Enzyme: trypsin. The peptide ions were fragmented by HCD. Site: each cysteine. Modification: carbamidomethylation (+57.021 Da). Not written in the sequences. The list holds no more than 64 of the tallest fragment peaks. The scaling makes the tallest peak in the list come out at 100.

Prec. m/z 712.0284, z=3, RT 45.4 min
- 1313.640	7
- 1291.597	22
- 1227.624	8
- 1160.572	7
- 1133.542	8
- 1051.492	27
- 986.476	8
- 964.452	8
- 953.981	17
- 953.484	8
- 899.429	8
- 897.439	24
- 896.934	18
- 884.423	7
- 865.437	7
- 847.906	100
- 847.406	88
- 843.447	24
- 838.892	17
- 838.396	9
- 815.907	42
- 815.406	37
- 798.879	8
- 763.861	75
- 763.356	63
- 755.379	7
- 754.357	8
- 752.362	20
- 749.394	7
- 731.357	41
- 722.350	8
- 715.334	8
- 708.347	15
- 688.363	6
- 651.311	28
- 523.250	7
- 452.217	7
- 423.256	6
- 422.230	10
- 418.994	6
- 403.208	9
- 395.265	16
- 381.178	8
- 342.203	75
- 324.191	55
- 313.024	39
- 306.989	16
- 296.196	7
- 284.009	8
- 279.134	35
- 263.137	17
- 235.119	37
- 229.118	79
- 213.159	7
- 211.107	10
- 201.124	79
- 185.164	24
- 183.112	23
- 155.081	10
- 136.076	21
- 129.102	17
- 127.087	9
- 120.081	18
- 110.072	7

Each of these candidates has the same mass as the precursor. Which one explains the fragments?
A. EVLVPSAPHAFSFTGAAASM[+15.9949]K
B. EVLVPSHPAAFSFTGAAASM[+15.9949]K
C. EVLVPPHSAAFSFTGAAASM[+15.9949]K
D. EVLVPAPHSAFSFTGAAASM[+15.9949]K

D = EVLVPAPHSAFSFTGAAASM[+15.9949]K.

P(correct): 99%
Marked peaks:
  381.178 y3+
  452.217 y4+
  523.250 y5+
  651.311 y7+
  752.362 y8+
  899.429 y9+
  986.476 y10+
  1133.542 y11+
  1291.597 y13+
  763.356 y15++
  798.879 y16++
  847.406 y17++
  896.934 y18++
  953.484 y19++
  229.118 b2+
  342.203 b3+
  129.102 y1-H2O+
  688.363 y8-CH4SO+
  731.357 y15-CH4SO++
  754.357 y15-H2O++
  815.406 y17-CH4SO++
  838.396 y17-H2O++
  838.892 y17-NH3++
  211.107 b2-H2O+
  324.191 b3-H2O+
  423.256 b4-H2O+
  201.124 a2+
  185.164 internal VL-CO
  213.159 internal VL
  235.119 internal PH
  403.208 internal PAPH
  110.072 imm(H)
  120.081 imm(F)
  763.861 y15++ isotope
  815.907 y17-CH4SO++ isotope
  847.906 y17++ isotope
  897.439 y18++ isotope
  953.981 y19++ isotope